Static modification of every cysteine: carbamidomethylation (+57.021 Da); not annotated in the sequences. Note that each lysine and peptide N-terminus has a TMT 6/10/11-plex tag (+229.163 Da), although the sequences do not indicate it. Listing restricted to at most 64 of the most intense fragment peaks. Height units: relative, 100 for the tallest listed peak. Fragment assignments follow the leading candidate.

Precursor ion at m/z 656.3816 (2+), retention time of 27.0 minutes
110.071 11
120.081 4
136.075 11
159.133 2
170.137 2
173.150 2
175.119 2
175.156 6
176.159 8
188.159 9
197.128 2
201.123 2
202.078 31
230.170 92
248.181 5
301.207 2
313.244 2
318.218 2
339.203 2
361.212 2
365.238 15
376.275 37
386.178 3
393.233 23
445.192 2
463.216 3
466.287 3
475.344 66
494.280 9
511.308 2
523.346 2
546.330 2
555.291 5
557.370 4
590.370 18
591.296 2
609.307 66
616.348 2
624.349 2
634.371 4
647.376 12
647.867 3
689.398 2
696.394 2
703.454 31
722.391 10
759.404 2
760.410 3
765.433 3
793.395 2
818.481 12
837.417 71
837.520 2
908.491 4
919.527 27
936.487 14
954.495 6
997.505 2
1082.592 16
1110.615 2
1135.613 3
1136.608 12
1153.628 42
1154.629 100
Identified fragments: 136.075 imm(Y); 230.170 intact tag; 365.238 a1; 376.275 y1; 393.233 b1; 445.192 int(TDID); 466.287 a2; 475.344 y2; 494.280 b2; 590.370 y3; 591.296 b3-H2O; 609.307 b3; 647.376 precursor-H2O++; 647.867 precursor-NH3++; 703.454 y4; 722.391 b4; 818.481 y5; 837.417 b5; 908.491 a6; 919.527 y6; 936.487 b6
Shortlist:
  YTDIDVK, probability 99%
Monoisotopic mass: 1310.7488 Da
Precursor mass error: -0.1 ppm
Cleavages seen: 6 of 6
Neutral mass: 1310.749 Da
Residues the ladder does not order: none

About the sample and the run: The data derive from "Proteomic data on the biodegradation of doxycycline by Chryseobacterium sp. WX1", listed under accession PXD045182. Species sampled: Chryseobacterium sp. P567. Cleaved with trypsin. For these measurements the instrument was Orbitrap Exploris 480 and fragmentation was done by HCD.